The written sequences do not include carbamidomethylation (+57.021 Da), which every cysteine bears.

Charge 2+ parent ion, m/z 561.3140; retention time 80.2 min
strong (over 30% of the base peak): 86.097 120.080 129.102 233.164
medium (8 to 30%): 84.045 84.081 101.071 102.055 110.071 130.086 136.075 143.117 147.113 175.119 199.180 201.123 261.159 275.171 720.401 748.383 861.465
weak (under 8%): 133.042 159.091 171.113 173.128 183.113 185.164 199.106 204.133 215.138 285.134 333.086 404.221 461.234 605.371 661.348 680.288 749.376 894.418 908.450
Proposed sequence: FILSVTGEAGK
Match confidence: 99%
Modifications: none
Theoretical neutral mass: 1120.6128 Da
Bond coverage: 7 of 10
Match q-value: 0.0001
Source protein: P2RX4 (MEDL_50704, A0A8S3U425)
Location: 323-333
Species: Mytilus edulis
Stretches of unproven order: F1-I2, V5-T6, G7-E8
Marked peaks: Imm-L/I (86.10), Imm-F (120.08), a2 (233.16), y1-18 (129.10), Imm-K-17 (84.08), y9 (861.47), Imm-E-18 (84.05), b2 (261.16), y8 (748.38), Imm-E (102.06), y1 (147.11), y3 (275.17), LS internal (201.12), y1-17 (130.09), LS-18 internal (183.11), y5 (461.23), y7 (661.35), LS-28 internal (173.13), y2 (204.13)

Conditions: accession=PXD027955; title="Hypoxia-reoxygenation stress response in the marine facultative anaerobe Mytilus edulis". The sample was taken from Mytilus edulis. Sample details: material: digestive gland mitochondria; extract: phosphoprotein enrichment; treatment: hypoxia-reoxygenation (10 min anoxia, 15 min reoxygenation). The protease used was trypsin. Note that the instrument was Q Exactive.